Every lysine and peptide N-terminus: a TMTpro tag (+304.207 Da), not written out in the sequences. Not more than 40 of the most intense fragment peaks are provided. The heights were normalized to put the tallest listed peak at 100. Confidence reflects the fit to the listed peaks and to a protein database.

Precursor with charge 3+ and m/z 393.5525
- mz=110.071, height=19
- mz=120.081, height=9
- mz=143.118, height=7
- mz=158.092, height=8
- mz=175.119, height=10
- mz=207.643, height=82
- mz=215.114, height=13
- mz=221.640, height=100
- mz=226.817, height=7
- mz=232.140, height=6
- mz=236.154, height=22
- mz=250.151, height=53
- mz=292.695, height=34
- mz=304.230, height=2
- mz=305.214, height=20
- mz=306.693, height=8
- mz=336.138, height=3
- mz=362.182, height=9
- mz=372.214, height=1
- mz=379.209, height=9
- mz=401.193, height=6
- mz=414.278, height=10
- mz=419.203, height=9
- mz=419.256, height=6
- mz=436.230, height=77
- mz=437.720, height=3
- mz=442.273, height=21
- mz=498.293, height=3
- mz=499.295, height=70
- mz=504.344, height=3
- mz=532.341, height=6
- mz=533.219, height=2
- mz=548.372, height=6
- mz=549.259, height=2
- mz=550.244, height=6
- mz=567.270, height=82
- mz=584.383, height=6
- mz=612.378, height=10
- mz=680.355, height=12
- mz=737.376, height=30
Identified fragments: 110.071 -> imm(H) | 120.081 -> imm(F) | 158.092 -> y1-NH3 | 175.119 -> y1 | 215.114 -> y2-NH3 | 221.640 -> b1 2+ | 232.140 -> y2 | 250.151 -> b2 2+ | 305.214 -> whole tag | 306.693 -> b3 2+ | 336.138 -> int(MGF) | 362.182 -> y3-NH3 | 372.214 -> b4 2+ | 379.209 -> y3 | 414.278 -> a1 | 419.203 -> y4-NH3 | 436.230 -> y4 | 442.273 -> b1 | 499.295 -> b2 | 550.244 -> y5-NH3 | 567.270 -> y5 | 584.383 -> a3 | 612.378 -> b3 | 680.355 -> y6 | 737.376 -> y7
Shortlist:
1) HGLMGFGR: confident, 99%
Formula: C46[13C]7H84N14[15N]2O12S | Error: +0.5 ppm | Share of listed intensity explained: 76% | Bond coverage: 7 of 7 | Order not fixed by the main ion series: none

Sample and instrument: Proteolysis: trypsin. Mass spectrometer used: Orbitrap Fusion Lumos.